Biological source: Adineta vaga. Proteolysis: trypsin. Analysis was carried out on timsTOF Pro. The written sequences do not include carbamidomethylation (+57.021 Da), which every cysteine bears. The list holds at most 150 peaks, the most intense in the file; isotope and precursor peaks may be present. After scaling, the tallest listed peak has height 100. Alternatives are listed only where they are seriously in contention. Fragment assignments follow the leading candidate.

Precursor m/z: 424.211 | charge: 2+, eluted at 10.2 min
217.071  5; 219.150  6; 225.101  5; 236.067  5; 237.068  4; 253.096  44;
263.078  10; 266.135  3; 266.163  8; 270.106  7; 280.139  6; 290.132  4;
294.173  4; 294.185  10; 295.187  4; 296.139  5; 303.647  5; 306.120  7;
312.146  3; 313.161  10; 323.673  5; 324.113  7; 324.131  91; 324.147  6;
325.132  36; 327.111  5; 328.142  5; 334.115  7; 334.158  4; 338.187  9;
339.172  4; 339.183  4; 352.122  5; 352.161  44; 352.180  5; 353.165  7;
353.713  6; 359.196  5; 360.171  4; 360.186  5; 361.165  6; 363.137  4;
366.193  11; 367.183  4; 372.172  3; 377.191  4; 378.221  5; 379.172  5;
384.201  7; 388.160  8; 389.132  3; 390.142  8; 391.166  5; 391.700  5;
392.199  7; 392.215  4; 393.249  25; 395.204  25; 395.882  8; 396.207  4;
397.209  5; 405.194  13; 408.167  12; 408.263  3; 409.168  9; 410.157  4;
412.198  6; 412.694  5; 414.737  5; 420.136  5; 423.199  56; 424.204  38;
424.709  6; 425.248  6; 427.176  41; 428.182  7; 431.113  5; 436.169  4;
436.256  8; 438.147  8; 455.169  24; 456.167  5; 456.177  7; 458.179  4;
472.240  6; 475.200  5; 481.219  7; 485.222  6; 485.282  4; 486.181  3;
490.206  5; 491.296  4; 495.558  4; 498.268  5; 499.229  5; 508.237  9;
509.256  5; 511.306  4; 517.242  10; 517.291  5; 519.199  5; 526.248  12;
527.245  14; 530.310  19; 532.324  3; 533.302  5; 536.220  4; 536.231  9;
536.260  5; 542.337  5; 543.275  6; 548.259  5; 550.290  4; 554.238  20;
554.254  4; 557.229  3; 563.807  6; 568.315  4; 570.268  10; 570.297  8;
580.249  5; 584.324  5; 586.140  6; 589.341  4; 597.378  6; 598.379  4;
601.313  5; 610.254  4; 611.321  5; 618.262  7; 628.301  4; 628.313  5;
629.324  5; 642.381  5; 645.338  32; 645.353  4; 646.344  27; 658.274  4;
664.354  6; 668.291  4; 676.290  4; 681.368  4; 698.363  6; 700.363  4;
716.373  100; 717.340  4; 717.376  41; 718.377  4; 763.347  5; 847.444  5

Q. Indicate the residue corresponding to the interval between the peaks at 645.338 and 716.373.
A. The gap equals 71.035 and corresponds to alanine (A), which has a residue mass of 71.037.

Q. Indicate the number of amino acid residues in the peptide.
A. The peptide has 7 residues.

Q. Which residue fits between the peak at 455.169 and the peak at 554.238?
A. The spacing comes out at 99.069. That corresponds to valine (V), residue mass 99.068.

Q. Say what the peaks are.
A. 294.19 y2; 393.25 y3; 530.31 y4; 645.34 y5; 716.37 y6; 455.17 b4; 554.24 b5; 628.31 y5-NH3; 698.36 y6-H2O; 536.23 b5-H2O; 427.18 a4; 526.25 a5; 324.13 int ADH; 352.16 int DHV; 384.20 int HVF; 423.20 int ADHV; 499.23 int DHVF; 295.19 y2 isotope; 325.13 int ADH isotope; 353.17 int DHV isotope; 428.18 a4 isotope; 646.34 y5 isotope; 717.38 y6 isotope; 718.38 y6 2nd isotope

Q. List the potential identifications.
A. MADHVFK, very strong

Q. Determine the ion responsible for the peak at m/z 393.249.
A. The ion at m/z 393.249 is y3, corresponding to the last 3 residues (VFK), charge 1+.

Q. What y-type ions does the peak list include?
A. y2, y3, y4, y5 and y6.